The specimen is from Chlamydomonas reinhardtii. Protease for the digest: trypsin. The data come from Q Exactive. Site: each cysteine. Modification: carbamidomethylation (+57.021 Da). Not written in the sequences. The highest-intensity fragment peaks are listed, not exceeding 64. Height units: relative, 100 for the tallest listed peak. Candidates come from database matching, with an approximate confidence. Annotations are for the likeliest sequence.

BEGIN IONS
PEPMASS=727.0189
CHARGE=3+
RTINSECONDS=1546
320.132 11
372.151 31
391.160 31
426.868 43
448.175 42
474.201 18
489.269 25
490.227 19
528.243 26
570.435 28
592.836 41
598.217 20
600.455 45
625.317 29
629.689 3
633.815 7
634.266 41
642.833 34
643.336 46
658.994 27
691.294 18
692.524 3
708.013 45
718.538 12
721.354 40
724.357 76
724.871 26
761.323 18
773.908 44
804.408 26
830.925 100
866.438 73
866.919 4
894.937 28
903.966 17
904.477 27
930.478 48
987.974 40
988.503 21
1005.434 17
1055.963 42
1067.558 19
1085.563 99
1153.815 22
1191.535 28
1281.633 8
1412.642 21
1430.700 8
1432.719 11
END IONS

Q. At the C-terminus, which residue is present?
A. K (lysine).

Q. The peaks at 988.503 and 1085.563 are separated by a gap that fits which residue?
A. Spacing 97.060 -> proline (P), residue mass 97.053.

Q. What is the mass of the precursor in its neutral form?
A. 2178.035 Da = 3 × (m/z − 1.00728).

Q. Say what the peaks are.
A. 391.160 (b_4); 448.175 (b_5); 489.269 (y_4); 633.815 (y_12-H2O++); 642.833 (y_12++); 643.336 (y_12++ 13C); 708.013 (y_20+++); 721.354 (precursor-NH3+++); 724.357 (y_13++); 773.908 (y_14++); 804.408 (y_7); 830.925 (y_15++); 866.438 (y_16++); 894.937 (y_17++); 930.478 (y_18++); 987.974 (y_19++); 988.503 (y_9); 1005.434 (b_10-H2O); 1067.558 (y_10-H2O); 1085.563 (y_10); 1191.535 (b_12); 1430.700 (y_13-NH3)

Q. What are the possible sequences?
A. GFDAGANVYQAPPSSLDERGK
Certainty: 99%